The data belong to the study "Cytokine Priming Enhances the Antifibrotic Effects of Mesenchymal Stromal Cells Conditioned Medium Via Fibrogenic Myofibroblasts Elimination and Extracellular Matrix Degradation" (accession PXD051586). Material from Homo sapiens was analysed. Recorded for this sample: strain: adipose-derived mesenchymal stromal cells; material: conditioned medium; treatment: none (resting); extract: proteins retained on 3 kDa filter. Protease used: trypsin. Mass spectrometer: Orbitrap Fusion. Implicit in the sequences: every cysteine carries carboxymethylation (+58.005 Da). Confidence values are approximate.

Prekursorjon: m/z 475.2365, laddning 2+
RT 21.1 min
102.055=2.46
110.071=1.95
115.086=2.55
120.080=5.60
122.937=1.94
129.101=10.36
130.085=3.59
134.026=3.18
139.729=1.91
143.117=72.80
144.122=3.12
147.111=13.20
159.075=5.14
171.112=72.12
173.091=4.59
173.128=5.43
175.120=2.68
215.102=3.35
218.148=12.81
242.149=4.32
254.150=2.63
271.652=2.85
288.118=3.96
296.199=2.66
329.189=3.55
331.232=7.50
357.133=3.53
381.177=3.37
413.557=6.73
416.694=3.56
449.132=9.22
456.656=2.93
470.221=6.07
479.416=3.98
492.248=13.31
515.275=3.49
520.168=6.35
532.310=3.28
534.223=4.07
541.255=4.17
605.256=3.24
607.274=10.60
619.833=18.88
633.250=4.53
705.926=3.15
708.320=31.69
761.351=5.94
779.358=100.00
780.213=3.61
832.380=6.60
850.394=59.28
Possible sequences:
1. VAATDCIAK [99%]
PTMs: only the fixed ones; Elemental formula: C39H68N10O15S; Mass error: -0.2 ppm; Cleavages seen: 8 of 8; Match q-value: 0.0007; Protein: Alpha-2-HS-glycoprotein (AHSG, P12763); Location: 203-211; Measured neutral mass: 948.458 Da; Cleavage: one end was not made by the enzyme; Order taken from the database: none
Fragment ions:
102.055=2.46 [?]
110.071=1.95 [?]
115.086=2.55 [?]
120.080=5.60 [?]
122.937=1.94 [?]
129.101=10.36 [y(1)-H2O]
130.085=3.59 [y(1)-NH3]
134.026=3.18 [?]
139.729=1.91 [?]
143.117=72.80 [a(2)]
144.122=3.12 [a(2) M+1]
147.111=13.20 [y(1)]
159.075=5.14 [?]
171.112=72.12 [b(2)]
173.091=4.59 [int AT]
173.128=5.43 [?]
175.120=2.68 [?]
215.102=3.35 [?]
218.148=12.81 [y(2)]
242.149=4.32 [b(3)]
254.150=2.63 [?]
271.652=2.85 [?]
288.118=3.96 [int ATD]
296.199=2.66 [?]
329.189=3.55 [?]
331.232=7.50 [y(3)]
357.133=3.53 [?]
381.177=3.37 [y(7)-H2O 2+]
413.557=6.73 [?]
416.694=3.56 [y(8)-H2O 2+]
449.132=9.22 [int ATDC]
456.656=2.93 [?]
470.221=6.07 [?]
479.416=3.98 [?]
492.248=13.31 [y(4)]
515.275=3.49 [?]
520.168=6.35 [?]
532.310=3.28 [?]
534.223=4.07 [?]
541.255=4.17 [?]
605.256=3.24 [?]
607.274=10.60 [y(5)]
619.833=18.88 [?]
633.250=4.53 [?]
705.926=3.15 [?]
708.320=31.69 [y(6)]
761.351=5.94 [y(7)-H2O]
779.358=100.00 [y(7)]
780.213=3.61 [?]
832.380=6.60 [y(8)-H2O]
850.394=59.28 [y(8)]